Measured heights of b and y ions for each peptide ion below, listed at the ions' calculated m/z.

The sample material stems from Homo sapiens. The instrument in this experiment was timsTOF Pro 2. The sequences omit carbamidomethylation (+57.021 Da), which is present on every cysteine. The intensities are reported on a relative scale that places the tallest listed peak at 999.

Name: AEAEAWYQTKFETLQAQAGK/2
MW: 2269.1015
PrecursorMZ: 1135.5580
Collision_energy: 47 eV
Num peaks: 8
602.326 333 y6
715.410 244 y7
816.457 244 y8
945.500 244 y9
1092.568 222 y10
1321.711 999 y12
1449.770 222 y13
1612.833 266 y14

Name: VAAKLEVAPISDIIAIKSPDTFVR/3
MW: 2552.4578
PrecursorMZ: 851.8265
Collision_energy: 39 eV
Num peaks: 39
242.150 107 b3
370.245 242 b4
411.211 233 y7^2
421.256 262 y3
440.269 553 b9^2
475.259 621 y8^2
483.329 437 b5
522.303 621 y4
531.801 223 y9^2
567.319 650 y10^2
597.840 271 b12^2
612.372 330 b6
623.861 524 y11^2
637.330 747 y5
654.382 291 b13^2
680.403 233 y12^2
710.924 97 b14^2
711.440 233 b7
734.383 242 y6
781.433 116 y14^2
782.477 650 b8
821.415 466 y7
837.975 310 y15^2
867.032 242 b17^2
886.501 437 y16^2
910.548 107 b18^2
922.020 669 y17^2
949.510 514 y8
971.554 824 y18^2
1036.075 543 y19^2
1062.594 437 y9
1092.617 999 y20^2
1133.631 466 y10
1194.673 359 b12
1246.715 262 y11
1359.799 107 y12
1474.826 213 y13
1491.878 107 b15
1674.943 242 y15

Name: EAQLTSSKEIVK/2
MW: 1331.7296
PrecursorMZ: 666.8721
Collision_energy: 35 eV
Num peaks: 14
329.146 999 b3
359.265 737 y3
442.230 512 b4
488.308 575 y4
543.277 287 b5
616.403 137 y5
703.435 137 y6
790.467 687 y7
891.515 699 y8
974.479 325 b9
1004.599 549 y9
1087.563 125 b10
1132.657 262 y10
1186.631 125 b11

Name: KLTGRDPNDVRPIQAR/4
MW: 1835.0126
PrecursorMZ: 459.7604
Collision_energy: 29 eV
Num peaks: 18
246.156 140 y2
292.679 257 y5^2
336.195 71 b6^2
370.730 205 y6^2
374.215 94 y3
420.264 999 y7^2
477.778 183 y8^2
487.299 71 y4
499.257 29 b9^2
534.799 180 y9^2
583.325 214 y10^2
584.352 565 y5
640.839 31 y11^2
671.383 37 b6
675.368 68 b12^2
731.910 211 b13^2
768.436 63 b7
882.479 31 b8

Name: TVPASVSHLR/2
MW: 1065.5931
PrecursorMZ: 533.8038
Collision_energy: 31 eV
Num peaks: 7
425.262 396 y3
512.294 561 y4
611.362 198 y5
698.394 644 y6
769.432 586 y7
779.405 107 b8
866.484 999 y8

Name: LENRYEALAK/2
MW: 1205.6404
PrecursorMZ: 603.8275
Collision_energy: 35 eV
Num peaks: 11
331.234 482 y3
402.271 573 y4
513.278 440 b4
531.314 140 y5
676.341 182 b5
805.384 112 b6
876.421 999 b7
964.521 154 y8
989.505 342 b8
1060.542 154 b9
1093.564 447 y9

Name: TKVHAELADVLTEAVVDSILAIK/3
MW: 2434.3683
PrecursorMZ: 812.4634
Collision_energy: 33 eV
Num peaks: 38
260.197 391 y2
331.234 425 y3
425.743 682 b8^2
444.318 208 y4
483.256 624 b9^2
532.790 416 b10^2
537.314 183 b5
557.402 100 y5
579.342 608 y11^2
589.332 583 b11^2
629.866 433 y12^2
639.856 649 b12^2
644.434 92 y6
666.357 92 b6
686.408 83 y13^2
704.378 999 b13^2
739.896 749 b14^2
759.461 891 y7
779.441 383 b7
789.430 716 b15^2
838.965 117 b16^2
850.478 200 b8
858.529 916 y8
896.478 475 b17^2
957.598 991 y9
965.505 83 b9
996.536 83 b19^2
1028.635 491 y10
1053.078 183 b20^2
1054.086 250 y20^2
1064.573 508 b10
1145.139 316 b22^2
1157.678 308 y11
1177.658 225 b11
1258.725 250 y12
1278.705 83 b12
1371.809 275 y13
1478.785 383 b14

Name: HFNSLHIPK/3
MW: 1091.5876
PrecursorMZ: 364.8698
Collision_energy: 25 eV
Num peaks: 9
244.166 297 y2
285.135 351 b2
357.250 310 y3
368.680 391 b6^2
399.178 135 b3
478.272 999 y8^2
486.210 162 b4
599.294 621 b5
736.353 500 b6

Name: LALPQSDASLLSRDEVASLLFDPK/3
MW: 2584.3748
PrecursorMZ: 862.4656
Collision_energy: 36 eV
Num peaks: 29
185.128 362 b2
244.166 579 y2
298.213 362 b3
310.176 376 y5^2
410.234 232 y7^2
506.261 253 y4
523.324 304 b5
610.356 319 b6
619.345 72 y5
676.880 297 b13^2
732.429 80 y6
796.420 159 b8
819.461 166 y7
890.498 145 y8
895.488 72 y16^2
931.007 463 y17^2
984.026 311 b19^2
988.520 492 y18^2
989.567 72 y9
996.536 94 b10
1032.036 420 y19^2
1040.568 449 b20^2
1096.066 72 y20^2
1114.102 290 b21^2
1144.592 999 y21^2
1201.134 644 y22^2
1233.636 181 y11
1236.653 159 y23^2
1695.891 304 b16

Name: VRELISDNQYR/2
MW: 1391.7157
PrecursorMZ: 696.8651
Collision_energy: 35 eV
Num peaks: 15
338.182 190 y2
385.219 95 b3
498.303 775 b4
580.284 999 y4
611.388 86 b5
695.311 336 y5
698.420 336 b6
782.343 198 y6
813.446 284 b7
895.427 448 y7
927.489 190 b8
1008.511 95 y8
1055.548 267 b9
1137.553 86 y9
1218.611 129 b10

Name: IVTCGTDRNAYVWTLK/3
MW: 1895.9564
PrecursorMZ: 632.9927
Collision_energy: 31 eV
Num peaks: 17
260.197 114 y2
314.207 572 b3
361.245 354 y3
547.324 375 y4
575.822 510 y9^2
633.336 458 y10^2
646.392 687 y5
683.859 291 y11^2
712.370 291 y12^2
792.385 114 y13^2
842.909 999 y14^2
880.493 770 y7
892.443 603 y15^2
1017.478 437 b9
1088.515 437 b10
1150.637 260 y9
1251.579 635 b11

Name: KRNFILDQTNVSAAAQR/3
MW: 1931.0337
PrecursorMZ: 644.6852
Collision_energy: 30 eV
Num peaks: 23
330.203 195 b5^2
374.215 78 y3
386.745 133 b6^2
444.259 632 b7^2
445.252 101 y4
508.288 304 b8^2
516.289 991 y5
523.273 398 y10^2
546.315 172 b4
558.812 156 b9^2
603.321 999 y6
615.833 172 b10^2
659.399 320 b5
665.367 375 b11^2
702.389 187 y7
772.483 211 b6
816.432 375 y8
887.510 265 b7
902.477 250 y16^2
917.480 78 y9
1015.568 429 b8
1045.538 187 y10
1160.565 211 y11

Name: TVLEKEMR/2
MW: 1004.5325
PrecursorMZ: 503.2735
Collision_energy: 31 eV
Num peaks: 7
306.159 393 y2
435.202 303 y3
443.250 115 b4
563.297 483 y4
692.340 352 y5
805.424 999 y6
904.492 197 y7

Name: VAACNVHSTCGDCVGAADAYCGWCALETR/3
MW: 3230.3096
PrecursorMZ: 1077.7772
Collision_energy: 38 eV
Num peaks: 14
276.167 653 y2
405.209 999 y3
658.282 799 y10^2
749.361 413 y6
794.819 146 b15^2
923.369 719 b18^2
958.888 293 b19^2
1120.435 280 b21^2
1152.492 133 y9
1241.985 320 b23^2
1315.556 186 y10
1414.061 146 b26^2
1432.540 280 b13
1643.694 133 y14